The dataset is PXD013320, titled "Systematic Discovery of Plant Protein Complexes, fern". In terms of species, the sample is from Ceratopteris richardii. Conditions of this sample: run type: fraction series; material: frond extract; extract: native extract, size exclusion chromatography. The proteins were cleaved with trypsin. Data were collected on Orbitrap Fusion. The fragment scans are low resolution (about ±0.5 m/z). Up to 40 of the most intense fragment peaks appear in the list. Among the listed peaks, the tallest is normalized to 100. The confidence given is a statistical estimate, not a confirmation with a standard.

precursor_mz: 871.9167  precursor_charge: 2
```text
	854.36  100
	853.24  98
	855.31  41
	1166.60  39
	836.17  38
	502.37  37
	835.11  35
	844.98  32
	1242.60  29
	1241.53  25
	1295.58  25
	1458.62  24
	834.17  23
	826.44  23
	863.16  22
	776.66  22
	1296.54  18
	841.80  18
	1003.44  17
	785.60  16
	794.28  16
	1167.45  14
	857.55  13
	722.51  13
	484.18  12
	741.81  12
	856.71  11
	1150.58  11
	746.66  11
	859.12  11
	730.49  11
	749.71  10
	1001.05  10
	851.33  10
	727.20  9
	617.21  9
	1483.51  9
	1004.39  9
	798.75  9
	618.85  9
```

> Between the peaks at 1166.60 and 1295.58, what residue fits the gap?
With a residue mass of 129.04, glutamate (E) matches the gap of 128.98.

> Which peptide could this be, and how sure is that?
GVQYEYKEEDLQNK
Confidence in the match: secure

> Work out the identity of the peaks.
ion	m/z
y5	617.21
y8	1003.44
y9	1166.60
y10	1295.58
y11	1458.62
b10	1241.53
b12^2	741.81
y4-H2O	484.18
b7-NH3	851.33
y4 or y8^2	502.37
precursor-H2O^2	863.16
y8 13C	1004.39
y9 13C	1167.45
y10 13C	1296.54